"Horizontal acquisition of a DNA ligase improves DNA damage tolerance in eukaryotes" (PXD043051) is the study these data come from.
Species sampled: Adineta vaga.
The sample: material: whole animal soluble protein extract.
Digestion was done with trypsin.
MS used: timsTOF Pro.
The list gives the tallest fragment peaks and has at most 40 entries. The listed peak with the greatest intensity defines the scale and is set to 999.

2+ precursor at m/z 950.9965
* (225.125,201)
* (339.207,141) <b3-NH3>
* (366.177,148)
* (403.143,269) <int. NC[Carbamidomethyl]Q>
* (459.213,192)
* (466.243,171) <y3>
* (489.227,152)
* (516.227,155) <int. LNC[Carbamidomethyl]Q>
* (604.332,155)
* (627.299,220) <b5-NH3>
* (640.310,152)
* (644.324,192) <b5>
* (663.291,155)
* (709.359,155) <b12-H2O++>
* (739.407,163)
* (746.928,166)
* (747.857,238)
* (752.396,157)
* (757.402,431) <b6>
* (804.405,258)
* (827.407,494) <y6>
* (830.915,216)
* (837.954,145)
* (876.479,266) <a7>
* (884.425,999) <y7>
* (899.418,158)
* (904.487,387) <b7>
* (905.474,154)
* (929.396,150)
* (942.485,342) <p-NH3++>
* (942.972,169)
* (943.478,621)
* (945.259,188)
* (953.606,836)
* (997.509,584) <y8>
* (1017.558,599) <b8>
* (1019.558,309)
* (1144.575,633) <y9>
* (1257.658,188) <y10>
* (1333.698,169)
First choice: KLNC[Carbamidomethyl]QIFLGPTYYQR
ID confidence: 90%
PTMs: carbamidomethylation on C4 | Calculated mass: 1899.9665 Da | Share of listed intensity explained: 54% | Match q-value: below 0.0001